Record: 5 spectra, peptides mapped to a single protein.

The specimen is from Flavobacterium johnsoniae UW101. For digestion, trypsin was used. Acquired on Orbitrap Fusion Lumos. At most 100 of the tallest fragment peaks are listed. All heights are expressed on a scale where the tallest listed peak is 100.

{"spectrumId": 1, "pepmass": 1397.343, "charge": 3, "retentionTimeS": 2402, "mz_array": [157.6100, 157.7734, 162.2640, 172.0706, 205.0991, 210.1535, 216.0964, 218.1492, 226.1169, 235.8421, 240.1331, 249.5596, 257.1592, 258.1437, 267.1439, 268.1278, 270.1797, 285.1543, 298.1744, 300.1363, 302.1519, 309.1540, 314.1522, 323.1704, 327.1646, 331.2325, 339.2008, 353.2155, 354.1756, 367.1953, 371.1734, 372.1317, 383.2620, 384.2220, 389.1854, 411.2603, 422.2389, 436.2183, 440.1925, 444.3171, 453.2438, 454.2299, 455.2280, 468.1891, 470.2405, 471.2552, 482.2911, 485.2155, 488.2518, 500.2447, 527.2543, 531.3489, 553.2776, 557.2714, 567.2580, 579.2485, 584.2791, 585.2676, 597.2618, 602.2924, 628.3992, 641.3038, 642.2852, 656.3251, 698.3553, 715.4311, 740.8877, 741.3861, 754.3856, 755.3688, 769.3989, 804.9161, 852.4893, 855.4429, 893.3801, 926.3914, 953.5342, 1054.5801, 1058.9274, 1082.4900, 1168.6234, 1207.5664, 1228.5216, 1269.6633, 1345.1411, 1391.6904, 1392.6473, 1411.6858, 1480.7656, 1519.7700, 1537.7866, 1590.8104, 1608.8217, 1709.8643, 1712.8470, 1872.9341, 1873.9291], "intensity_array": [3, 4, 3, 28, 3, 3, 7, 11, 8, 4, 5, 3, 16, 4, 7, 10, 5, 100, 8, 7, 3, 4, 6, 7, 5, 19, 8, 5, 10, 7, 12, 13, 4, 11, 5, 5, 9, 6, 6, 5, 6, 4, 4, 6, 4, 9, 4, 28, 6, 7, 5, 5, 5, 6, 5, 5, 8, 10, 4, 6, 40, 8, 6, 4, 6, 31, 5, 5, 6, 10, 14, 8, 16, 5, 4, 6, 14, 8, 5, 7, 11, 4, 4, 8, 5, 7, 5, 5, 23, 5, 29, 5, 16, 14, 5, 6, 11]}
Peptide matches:
* NGLVSMLGVTNGNLNQSNEEVFYTAGPNTNTTHSPSILAK (confidence 99%)
Peak annotations: 172.07 b2, 216.10 TN internal, 218.15 y2, 226.12 AGP internal, 240.13 GVT-H2O internal, 257.16 a3, 258.14 GVT internal, 267.14 b3-H2O, 268.13 b3-NH3, 270.18 GLV internal, 285.15 b3, 298.17 PSI internal, 302.15 MLG internal, 327.16 TAGP internal, 331.23 y3, 367.20 b4-NH3, 384.22 b4, 389.19 SMLG internal, 411.26 PSIL internal, 444.32 y4, 453.24 b5-H2O, 454.23 b5-NH3, 471.26 b5, 482.29 PSILA internal, 531.35 y5, 584.28 b6-H2O, 585.27 b6-NH3, 602.29 b6, 628.40 y6, 698.36 b7-NH3, 715.43 y7, 740.89 y14²⁺, 741.39 y14²⁺ isotope, 754.39 b8-H2O, 755.37 b8-NH3, 769.40 y15²⁺, 804.92 y16²⁺, 852.49 y8, 855.44 y17²⁺, 953.53 y9, 1054.58 y10, 1168.62 y11, 1269.66 y12, 1345.14 y25-NH3²⁺, 1480.77 y14, 1519.77 y15-H2O, 1537.79 y15, 1590.81 y16-H2O, 1608.82 y16, 1709.86 y17, 1872.93 y18, 1873.93 y18 isotope

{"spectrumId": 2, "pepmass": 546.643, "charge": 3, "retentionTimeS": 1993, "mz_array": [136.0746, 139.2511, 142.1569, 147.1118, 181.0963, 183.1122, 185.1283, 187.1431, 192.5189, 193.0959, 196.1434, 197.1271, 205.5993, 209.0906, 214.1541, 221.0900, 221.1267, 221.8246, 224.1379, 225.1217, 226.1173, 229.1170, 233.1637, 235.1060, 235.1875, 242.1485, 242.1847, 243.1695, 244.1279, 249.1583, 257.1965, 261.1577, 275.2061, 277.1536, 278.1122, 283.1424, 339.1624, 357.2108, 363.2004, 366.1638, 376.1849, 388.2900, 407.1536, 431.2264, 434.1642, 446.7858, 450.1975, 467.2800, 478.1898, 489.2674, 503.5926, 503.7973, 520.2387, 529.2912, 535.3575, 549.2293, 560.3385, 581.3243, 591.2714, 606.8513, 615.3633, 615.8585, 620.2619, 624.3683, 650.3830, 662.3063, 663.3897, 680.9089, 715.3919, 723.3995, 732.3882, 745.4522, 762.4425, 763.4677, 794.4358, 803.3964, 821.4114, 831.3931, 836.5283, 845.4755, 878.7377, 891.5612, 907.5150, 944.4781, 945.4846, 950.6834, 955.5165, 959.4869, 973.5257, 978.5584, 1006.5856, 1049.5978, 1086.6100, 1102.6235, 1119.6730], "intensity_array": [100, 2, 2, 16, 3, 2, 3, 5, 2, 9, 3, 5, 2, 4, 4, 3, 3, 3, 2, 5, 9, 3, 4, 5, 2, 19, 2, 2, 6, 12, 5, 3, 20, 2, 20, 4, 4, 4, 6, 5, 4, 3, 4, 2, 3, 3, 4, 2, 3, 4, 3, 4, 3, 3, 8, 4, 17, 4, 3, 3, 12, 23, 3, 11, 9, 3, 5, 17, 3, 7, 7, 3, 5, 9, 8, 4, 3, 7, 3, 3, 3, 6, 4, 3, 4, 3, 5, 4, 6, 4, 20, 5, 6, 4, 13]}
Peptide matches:
* GGYLQIDKLDFIKK (confidence 99%)
Peak annotations: 136.07 immonium Y, 147.11 y1, 193.10 GY-CO internal, 214.15 LQ-CO internal, 221.09 GY internal, 229.12 ID internal, 233.16 FI-CO internal, 242.15 LQ internal, 242.18 KL internal, 244.13 DK internal, 249.16 YL-CO internal, 257.20 y2-H2O, 261.16 FI internal, 275.21 y2, 277.15 YL internal, 278.11 b3, 357.21 IDK internal, 376.18 LDF internal, 388.29 y3, 489.27 LDFI internal, 503.80 y8²⁺, 535.36 y4, 560.34 y9²⁺, 615.36 y10-H2O²⁺, 615.86 y10-NH3²⁺, 624.37 y10²⁺, 650.38 y5, 680.91 y11²⁺, 745.45 y6-H2O, 762.44 y12²⁺, 763.47 y6, 891.56 y7, 1006.59 y8, 1119.67 y9

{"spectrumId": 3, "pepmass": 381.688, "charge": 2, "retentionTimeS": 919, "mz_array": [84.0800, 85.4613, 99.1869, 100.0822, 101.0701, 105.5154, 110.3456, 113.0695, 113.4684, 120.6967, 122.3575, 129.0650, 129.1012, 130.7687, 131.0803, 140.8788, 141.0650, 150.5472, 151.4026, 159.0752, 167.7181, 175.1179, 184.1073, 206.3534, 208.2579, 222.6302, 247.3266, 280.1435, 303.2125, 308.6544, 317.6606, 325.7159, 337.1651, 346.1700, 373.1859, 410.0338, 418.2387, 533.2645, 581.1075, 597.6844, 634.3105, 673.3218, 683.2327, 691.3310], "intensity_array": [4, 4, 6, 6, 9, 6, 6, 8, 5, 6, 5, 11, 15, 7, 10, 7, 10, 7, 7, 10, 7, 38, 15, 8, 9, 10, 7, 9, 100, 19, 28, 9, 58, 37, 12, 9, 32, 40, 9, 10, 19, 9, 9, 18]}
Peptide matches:
* AGTDDKR (confidence 99%)
Peak annotations: 84.08 immonium K-NH3, 101.07 a2, 129.07 b2, 131.08 GT-CO internal, 141.07 GT-H2O internal, 159.08 GT internal, 175.12 y1, 303.21 y2, 308.65 y5-H2O²⁺, 317.66 y5²⁺, 337.17 y6-H2O²⁺, 346.17 y6²⁺, 418.24 y3, 533.26 y4, 634.31 y5, 673.32 y6-H2O, 691.33 y6

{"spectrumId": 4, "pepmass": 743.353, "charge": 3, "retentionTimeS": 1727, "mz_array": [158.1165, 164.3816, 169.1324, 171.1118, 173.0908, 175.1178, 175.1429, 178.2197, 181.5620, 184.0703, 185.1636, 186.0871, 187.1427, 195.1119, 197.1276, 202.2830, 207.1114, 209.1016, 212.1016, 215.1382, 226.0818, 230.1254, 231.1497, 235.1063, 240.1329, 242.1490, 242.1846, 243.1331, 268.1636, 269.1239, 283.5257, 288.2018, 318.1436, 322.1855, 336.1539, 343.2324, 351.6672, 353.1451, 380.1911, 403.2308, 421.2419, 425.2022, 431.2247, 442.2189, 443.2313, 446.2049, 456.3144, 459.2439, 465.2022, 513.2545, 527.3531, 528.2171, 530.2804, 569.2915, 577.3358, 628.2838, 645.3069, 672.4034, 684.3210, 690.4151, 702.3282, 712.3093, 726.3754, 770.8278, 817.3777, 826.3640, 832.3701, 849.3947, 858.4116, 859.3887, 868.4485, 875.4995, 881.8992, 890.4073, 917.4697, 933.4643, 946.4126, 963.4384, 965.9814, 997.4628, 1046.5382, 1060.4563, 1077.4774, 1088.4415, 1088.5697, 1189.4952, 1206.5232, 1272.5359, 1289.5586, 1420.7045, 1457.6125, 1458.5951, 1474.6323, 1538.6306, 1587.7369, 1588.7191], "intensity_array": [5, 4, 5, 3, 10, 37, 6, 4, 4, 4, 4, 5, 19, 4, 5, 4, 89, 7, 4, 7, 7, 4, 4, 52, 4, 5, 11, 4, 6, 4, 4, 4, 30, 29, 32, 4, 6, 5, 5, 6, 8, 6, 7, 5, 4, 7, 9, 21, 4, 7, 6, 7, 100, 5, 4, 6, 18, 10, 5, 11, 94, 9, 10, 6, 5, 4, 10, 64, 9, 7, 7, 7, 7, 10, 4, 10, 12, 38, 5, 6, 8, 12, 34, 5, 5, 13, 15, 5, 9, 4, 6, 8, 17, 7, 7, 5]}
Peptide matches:
* YATIKIGQM[Oxidation]ENNFGDAHFR (confidence 99%)
Peak annotations: 171.11 IG internal, 173.09 AT internal, 175.12 y1, 186.09 GQ internal, 187.14 TI-CO internal, 197.13 TI-H2O internal, 207.11 a2, 209.10 AH internal, 215.14 TI internal, 230.13 y3²⁺, 235.11 b2, 242.18 IK internal, 318.14 b3-H2O, 322.19 y2, 336.15 b3, 343.23 TIK internal, 351.67 y6²⁺, 425.20 y7²⁺, 431.22 b4-H2O, 442.22 y3-NH3, 446.20 IGQM[Oxidation] internal, 456.31 TIKI internal, 459.24 y3, 513.25 y4-NH3, 530.28 y4, 577.34 b5, 628.28 y5-NH3, 645.31 y5, 672.40 b6-H2O, 684.32 y6-H2O, 690.42 b6, 702.33 y6, 826.36 y14²⁺, 832.37 y7-NH3, 849.39 y7, 858.41 y15-CH4SO²⁺, 875.50 b8, 881.90 y15-NH3²⁺, 890.41 y15²⁺, 946.41 y8-NH3, 963.44 y8, 1060.46 y9-NH3, 1077.48 y9, 1189.50 y10-NH3, 1206.52 y10, 1289.56 y11-CH4SO, 1474.63 y13-CH4SO, 1538.63 y13

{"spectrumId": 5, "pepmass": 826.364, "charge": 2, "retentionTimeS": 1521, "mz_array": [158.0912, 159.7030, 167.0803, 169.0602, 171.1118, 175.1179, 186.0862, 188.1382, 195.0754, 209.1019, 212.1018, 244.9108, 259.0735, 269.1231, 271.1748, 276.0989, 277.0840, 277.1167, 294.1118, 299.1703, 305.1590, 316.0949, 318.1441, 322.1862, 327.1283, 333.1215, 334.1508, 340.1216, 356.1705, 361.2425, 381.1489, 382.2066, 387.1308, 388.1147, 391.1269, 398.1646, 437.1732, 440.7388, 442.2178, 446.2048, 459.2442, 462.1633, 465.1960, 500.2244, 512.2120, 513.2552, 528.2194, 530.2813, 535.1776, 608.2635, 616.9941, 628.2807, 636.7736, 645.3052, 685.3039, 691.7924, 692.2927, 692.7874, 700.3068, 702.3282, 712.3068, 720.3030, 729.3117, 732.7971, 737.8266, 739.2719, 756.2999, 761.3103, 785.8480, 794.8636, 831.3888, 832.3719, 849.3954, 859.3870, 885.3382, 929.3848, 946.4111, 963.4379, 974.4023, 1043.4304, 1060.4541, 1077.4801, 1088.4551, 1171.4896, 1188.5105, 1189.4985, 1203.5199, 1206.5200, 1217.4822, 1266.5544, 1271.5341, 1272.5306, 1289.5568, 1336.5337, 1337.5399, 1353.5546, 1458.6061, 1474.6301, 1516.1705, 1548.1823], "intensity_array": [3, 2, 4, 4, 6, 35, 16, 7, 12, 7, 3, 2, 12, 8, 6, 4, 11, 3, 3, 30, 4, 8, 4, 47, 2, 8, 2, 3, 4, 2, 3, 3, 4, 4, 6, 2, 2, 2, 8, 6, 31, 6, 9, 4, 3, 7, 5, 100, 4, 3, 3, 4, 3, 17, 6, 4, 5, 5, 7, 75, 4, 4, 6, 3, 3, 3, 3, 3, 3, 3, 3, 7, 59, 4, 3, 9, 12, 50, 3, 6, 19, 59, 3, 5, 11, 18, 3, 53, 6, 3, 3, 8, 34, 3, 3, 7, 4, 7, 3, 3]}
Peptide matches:
* IGQM[Oxidation]ENNFGDAHFR (confidence 99%)
Peak annotations: 158.09 y1-NH3, 171.11 b2, 175.12 y1, 186.09 GQ internal, 209.10 AH internal, 259.07 M[Oxidation]E-H2O internal, 271.17 a3, 276.10 QM[Oxidation] internal, 277.08 M[Oxidation]E internal, 299.17 b3, 305.16 y2-NH3, 322.19 y2, 333.12 GQM[Oxidation] internal, 356.17 AHF internal, 381.15 GDAH internal, 382.21 b4-CH4SO, 391.13 M[Oxidation]EN internal, 442.22 y3-NH3, 446.20 b4, 459.24 y3, 462.16 GQM[Oxidation]E internal, 513.26 y4-NH3, 530.28 y4, 628.28 y5-NH3, 645.31 y5, 685.30 y6-NH3, 702.33 y6, 732.80 y12-NH3²⁺, 761.31 y13-NH3²⁺, 831.39 y7-H2O, 832.37 y7-NH3, 849.40 y7, 946.41 y8-NH3, 963.44 y8, 1060.45 y9-NH3, 1077.48 y9, 1188.51 y10-H2O, 1189.50 y10-NH3, 1206.52 y10, 1289.56 y11-CH4SO, 1336.53 y11-NH3, 1337.54 y11-NH3 isotope, 1353.55 y11, 1474.63 y13-CH4SO

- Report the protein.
  Porin (Fjoh_1779, A5FJ03).

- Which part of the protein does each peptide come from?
  GGYLQIDKLDFIKK (141-154), YATIKIGQMENNFGDAHFR (163-181), IGQMENNFGDAHFR (168-181), NGLVSMLGVTNGNLNQSNEEVFYTAGPNTNTTHSPSILAK (215-254), AGTDDKR (375-381).

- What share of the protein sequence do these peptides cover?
  17% of the protein: 80 of 483 residues.